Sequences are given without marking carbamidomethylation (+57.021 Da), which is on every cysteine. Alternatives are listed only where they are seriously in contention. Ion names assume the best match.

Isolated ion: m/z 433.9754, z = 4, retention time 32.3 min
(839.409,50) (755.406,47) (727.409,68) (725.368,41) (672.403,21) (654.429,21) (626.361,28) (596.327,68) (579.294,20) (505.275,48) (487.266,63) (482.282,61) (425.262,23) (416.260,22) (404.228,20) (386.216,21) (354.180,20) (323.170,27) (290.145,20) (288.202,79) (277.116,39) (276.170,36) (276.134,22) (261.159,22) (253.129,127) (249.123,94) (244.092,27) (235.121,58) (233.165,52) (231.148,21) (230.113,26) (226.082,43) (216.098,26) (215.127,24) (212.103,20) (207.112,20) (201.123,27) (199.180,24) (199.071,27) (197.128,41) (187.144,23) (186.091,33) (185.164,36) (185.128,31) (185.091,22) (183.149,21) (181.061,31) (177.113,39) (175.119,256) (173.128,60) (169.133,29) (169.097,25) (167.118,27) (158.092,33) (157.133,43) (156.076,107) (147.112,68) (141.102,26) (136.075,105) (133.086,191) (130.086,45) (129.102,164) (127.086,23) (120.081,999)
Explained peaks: y(1) +R 175.119 | y(2) +I 288.202 | y(3) +H 425.262 | y(4) +G 482.282 | y(5) +N 596.327 | y(6) +E 725.368 | y(7) +N 839.409 | b(2) +KF 276.170 | b(3) +Q 404.228 | b(4) +T 505.275 | y(1)-NH3 158.092 | y(5)-NH3 579.294 | y(6)-H2O++ 354.180 | b(3)-H2O 386.216 | b(4)-H2O 487.266 | internal-QT-H2O 212.103 | internal-EN-CO 216.098 | internal-EN-H2O 226.082 | internal-QT 230.113 | internal-LF-CO 233.165 | internal-EN 244.092 | internal-FE-CO 249.123 | internal-LF 261.159 | internal-FQ 276.134 | internal-FE 277.116 | imm(F) 120.081
Interpretation: KFQTLFENENGHIR
Certainty: 0.99
Elemental formula: C77H117N23O23 | Bonds covered: 10 of 13 | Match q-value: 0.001 | Measured neutral mass: 1731.872 Da | Cleavage: one end was not made by the enzyme | Residues the ladder does not order: K1-F2, L5-E7

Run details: Digested with trypsin. Note that fragmentation was by HCD.